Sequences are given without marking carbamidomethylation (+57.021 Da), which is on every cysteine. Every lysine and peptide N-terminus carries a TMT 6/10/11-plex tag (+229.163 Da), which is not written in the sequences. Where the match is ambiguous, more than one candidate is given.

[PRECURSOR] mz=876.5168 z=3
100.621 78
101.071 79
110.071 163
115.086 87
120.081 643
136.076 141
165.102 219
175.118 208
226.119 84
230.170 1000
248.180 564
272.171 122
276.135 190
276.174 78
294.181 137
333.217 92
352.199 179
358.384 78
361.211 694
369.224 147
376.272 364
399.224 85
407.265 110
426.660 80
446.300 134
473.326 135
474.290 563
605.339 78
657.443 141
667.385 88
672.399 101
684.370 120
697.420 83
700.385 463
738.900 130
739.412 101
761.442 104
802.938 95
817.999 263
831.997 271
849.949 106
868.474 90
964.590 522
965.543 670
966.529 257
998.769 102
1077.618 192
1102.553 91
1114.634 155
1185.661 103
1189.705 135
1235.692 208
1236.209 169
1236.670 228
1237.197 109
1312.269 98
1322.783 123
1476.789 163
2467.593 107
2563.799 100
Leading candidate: MLPEPPVLQAKPPITSTPPR (confidence 99%)
Modified residues: only the fixed ones; Formula: C115[13C]8H205N27[15N]2O31S; Calculated monoisotopic mass: 2626.5286 Da; Precursor error: -0.0 ppm; Share of listed intensity explained: 52%; Bond coverage: 12 of 19; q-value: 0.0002; Order not shown by the fragments: P3-E4, P5-V7, P13-T17
Assignments:
230.17,tag ion
361.21,b1+
965.54,y9+
474.29,b2+
964.59,y16++
700.39,b4+
832.00,b11++
818.00,y13++
175.12,y1+
1077.62,y18++
352.20,y3-NH3+
369.22,y3+
294.18,internal PPV
446.30,a2+
1322.78,y10+
272.17,y2+
407.27,internal PPVL
761.44,y12++
333.22,a1+
868.47,y8+
399.22,internal PITS
697.42,y11++
101.07,immonium Q

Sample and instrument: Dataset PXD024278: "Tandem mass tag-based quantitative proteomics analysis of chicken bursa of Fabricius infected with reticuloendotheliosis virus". The sample was obtained from Gallus gallus. Sample conditions: strain: specific-pathogen-free chicken; material: bursa of Fabricius; fraction: 5. Proteins were cut into peptides with trypsin. Fragmentation by HCD; spectra measured on Q Exactive Plus.